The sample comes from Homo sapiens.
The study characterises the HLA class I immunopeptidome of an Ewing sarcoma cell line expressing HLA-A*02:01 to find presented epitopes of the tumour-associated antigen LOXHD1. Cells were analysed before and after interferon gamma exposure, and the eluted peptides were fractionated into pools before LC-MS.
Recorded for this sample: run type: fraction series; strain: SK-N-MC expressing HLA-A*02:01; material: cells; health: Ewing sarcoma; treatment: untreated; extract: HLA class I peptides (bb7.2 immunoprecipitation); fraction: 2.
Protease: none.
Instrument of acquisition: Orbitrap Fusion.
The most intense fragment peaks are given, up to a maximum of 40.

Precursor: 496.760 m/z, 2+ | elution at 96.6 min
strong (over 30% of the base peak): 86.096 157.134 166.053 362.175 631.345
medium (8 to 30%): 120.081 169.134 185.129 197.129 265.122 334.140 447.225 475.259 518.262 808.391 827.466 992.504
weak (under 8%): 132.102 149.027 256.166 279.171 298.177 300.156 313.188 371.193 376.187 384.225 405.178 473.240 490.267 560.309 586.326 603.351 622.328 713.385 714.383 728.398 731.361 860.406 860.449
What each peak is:
y1: 166.053
y2: 265.122
y3: 362.175
y4: 475.259
y5: 622.328
y7: 808.391
b2: 185.129
b3: 256.166
b4: 371.193
b5: 518.262
b6: 631.345
b7: 728.398
b8: 827.466
y3-CH4SO: 298.177
a2: 157.134
a5: 490.267
a6: 603.351
internal-PV-CO: 169.134
internal-PV: 197.129
internal-LAD: 300.156
internal-ADF: 334.140
internal-DFL: 376.187
internal-LADF: 447.225
internal-DFLP: 473.240
L/I immonium: 86.096
F immonium: 120.081
Suggested sequence: ALADFLPVM[Oxidation] (confident)
Modifications: oxidation on M9
Chemical formula: C46H73N9O13S
Calculated monoisotopic mass: 991.5049 Da
Explained intensity: 86%
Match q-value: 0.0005
Source protein: Mediator of RNA polymerase II transcription subunit 23 (MED23, Q9ULK4)
Order not shown by the fragments: A1-L2